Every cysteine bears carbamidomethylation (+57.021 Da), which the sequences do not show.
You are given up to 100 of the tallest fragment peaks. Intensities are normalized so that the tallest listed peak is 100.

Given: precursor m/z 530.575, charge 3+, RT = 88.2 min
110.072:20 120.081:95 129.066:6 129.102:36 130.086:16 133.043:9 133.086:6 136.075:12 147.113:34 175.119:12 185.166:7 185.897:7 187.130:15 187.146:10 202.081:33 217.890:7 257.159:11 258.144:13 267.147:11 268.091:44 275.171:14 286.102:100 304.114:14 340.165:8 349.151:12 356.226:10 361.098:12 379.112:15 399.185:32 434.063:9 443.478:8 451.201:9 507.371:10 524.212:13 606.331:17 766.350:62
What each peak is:
y1 +K	147.113
y2 +Q	275.171
y5 +SML	606.331
y6 +C	766.350
b2 +SN	202.081
b3 +F	349.151
y1-H2O	129.102
y1-NH3	130.086
y2-H2O	257.159
y2-NH3	258.144
int. CSM-H2O	361.098
int. CSM	379.112
int. FFND	524.212
imm. F	120.081
imm. C(cam)	133.043
Match: SNFFNDVCSMLQK
Estimated probability: 0.99
Other possibilities: nothing close
Calculated mass: 1588.7014 Da; Bond coverage: 6 of 12; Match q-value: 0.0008; Protein: Delta-1-pyrroline-5-carboxylate synthase (LOC412948, A0A7M7MWC8); Observed mass: 1588.703 Da; Residues the ladder does not order: S1-N2, F4-V7, S9-L11

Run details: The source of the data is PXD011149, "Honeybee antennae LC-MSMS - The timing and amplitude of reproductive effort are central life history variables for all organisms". This sample is of Apis mellifera origin. Digestion of the proteins employed trypsin. What were the spectra measured on? Q Exactive.